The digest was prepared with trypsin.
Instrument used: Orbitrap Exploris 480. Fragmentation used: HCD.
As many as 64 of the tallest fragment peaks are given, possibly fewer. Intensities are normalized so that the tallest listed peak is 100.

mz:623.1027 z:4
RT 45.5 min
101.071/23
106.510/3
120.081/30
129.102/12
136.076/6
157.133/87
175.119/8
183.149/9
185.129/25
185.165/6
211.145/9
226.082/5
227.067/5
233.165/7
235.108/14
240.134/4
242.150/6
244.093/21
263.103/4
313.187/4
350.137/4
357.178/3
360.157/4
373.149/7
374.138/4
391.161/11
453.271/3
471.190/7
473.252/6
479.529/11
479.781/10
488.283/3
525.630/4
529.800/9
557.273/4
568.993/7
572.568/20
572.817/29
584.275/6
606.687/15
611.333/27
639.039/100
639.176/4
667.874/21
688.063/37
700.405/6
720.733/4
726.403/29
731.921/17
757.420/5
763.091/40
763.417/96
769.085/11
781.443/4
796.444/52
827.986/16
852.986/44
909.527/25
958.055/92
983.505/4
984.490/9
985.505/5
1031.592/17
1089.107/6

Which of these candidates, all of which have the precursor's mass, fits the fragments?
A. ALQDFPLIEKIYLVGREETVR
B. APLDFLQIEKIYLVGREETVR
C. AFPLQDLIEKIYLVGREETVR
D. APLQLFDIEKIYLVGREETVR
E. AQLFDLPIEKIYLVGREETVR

A

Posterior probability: 99%
Explained peaks: 101.07 -> Q immonium, 120.08 -> F immonium, 136.08 -> Y immonium, 157.13 -> a2, 175.12 -> y1, 183.15 -> internal PL-CO, 185.13 -> b2, 211.15 -> internal PL, 235.11 -> internal DF-CO, 242.15 -> internal LQ, 244.09 -> internal QD, 263.10 -> internal DF, 313.19 -> b3, 357.18 -> internal LQD, 360.16 -> internal DFP, 391.16 -> internal QDF, 453.27 -> internal PLIE, 488.28 -> y12^3, 529.80 -> y9^2, 557.27 -> b5-H2O, 568.99 -> y14^3, 606.69 -> y15^3, 611.33 -> y10^2, 639.04 -> y16^3, 667.87 -> y11^2, 688.06 -> y17^3, 726.40 -> y18^3, 731.92 -> y12^2, 769.09 -> y19^3, 796.44 -> y13^2, 852.99 -> y14^2, 909.53 -> y15^2, 958.06 -> y16^2, 1031.59 -> y17^2, 1089.11 -> y18^2